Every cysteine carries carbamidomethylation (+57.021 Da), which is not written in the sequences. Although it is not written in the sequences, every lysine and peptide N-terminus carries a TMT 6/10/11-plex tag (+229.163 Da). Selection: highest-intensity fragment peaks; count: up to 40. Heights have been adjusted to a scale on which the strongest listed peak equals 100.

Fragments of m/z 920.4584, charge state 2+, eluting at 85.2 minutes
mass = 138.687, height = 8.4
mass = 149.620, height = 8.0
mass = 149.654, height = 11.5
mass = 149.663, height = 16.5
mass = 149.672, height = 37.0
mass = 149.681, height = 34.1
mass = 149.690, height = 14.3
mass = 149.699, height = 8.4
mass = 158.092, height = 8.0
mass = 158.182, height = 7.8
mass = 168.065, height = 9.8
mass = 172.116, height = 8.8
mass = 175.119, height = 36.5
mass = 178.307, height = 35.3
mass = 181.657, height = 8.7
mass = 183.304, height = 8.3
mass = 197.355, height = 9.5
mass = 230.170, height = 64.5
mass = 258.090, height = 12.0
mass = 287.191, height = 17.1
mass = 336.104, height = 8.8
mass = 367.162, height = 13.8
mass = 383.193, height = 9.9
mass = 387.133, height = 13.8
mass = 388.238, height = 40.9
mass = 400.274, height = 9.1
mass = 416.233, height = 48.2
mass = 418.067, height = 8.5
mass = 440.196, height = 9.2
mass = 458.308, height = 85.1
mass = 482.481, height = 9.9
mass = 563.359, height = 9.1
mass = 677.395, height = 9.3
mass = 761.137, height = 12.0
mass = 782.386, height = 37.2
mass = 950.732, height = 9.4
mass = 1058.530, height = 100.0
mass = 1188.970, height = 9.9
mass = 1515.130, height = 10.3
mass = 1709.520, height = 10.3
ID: GEPGPDPCEVDGLLR
Confidence: 0.85
Close rivals: other (prob. 0.15)
Mods: only the fixed ones
Chemical formula: C75[13C]4H127N20[15N]O27S
Monoisotopic mass: 1838.9036 Da
Bond coverage: 5 of 14
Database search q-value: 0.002
From protein: Actin-related protein 2/3 complex subunit 5-like protein (Arpc5l, Q9D898)
Residues: 35-49
Protein's organism: Mus musculus
Precursor neutral mass: 1838.902 Da
Peptide ends: one end was not made by the enzyme
Stretches of unproven order: P3-D6, P7-D11, G12-L14
Explained peaks: {"158.092": "y1-17", "175.119": "y1", "230.170": "tag ion", "258.090": "int(PC)", "287.191": "b1", "367.162": "int(PGPD)", "387.133": "int(PCE)", "388.238": "a2", "416.233": "b2", "458.308": "y4", "782.386": "b6", "1058.530": "y9"}

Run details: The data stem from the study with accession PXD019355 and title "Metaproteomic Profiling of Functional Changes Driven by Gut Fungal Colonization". Source organism: Mus musculus. Sample conditions: material: jejunal tissue. The digesting enzyme was trypsin. Precursors were fragmented using HCD; instrument: Orbitrap Fusion Lumos.